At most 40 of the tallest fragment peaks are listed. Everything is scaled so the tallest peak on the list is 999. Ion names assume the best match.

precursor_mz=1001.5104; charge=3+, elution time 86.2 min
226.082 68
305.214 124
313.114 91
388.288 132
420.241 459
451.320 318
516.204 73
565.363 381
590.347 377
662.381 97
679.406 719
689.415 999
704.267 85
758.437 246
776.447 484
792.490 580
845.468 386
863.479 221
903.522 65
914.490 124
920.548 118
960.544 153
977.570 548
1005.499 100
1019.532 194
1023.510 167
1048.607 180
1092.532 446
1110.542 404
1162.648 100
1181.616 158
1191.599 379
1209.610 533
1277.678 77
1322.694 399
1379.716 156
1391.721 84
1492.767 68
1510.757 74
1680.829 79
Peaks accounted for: 451.320 y1, 565.363 y2, 679.406 y3, 792.490 y4, 920.548 y5, 977.570 y6, 1048.607 y7, 1162.648 y8, 1277.678 y9, 1391.721 y10, 1492.767 y11, 1680.829 y13, 420.241 b1, 590.347 b3, 689.415 b4, 776.447 b5, 863.479 b6, 1023.510 b7, 1110.542 b8, 1209.610 b9, 1322.694 b10, 1379.716 b11, 1510.757 b12, 662.381 y3-NH3, 903.522 y5-NH3, 960.544 y6-NH3, 758.437 b5-H2O, 845.468 b6-H2O, 1005.499 b7-H2O, 1092.532 b8-H2O, 1191.599 b9-H2O, 1181.616 a9, 305.214 whole tag
Sequence: [+304.2071]-N[+0.9840]GLVSSC[+57.0215]SVIGMTNDNAGQLNNK[+304.2071]
Assignment confidence: almost certain, 99%
Mods: a TMTpro tag on the N-terminus, deamidation on N1, carbamidomethylation on C7 and a TMTpro tag on K23
Formula: C111[13C]14H210N32[15N]4O44S2
Precursor mass error: -0.0 ppm
Intensity explained: 93%
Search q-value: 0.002
Protein match: Microtubule-associated protein (Map4, A0A8I5ZRQ1)
Residues: 208-230
Organism: Rattus norvegicus
Measured neutral mass: 3001.509 Da

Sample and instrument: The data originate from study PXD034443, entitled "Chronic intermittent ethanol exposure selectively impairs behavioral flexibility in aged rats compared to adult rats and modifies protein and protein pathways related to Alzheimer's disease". organism=Rattus norvegicus. Protease for the digest: trypsin. Tandem mass spectra were obtained on Q Exactive HF.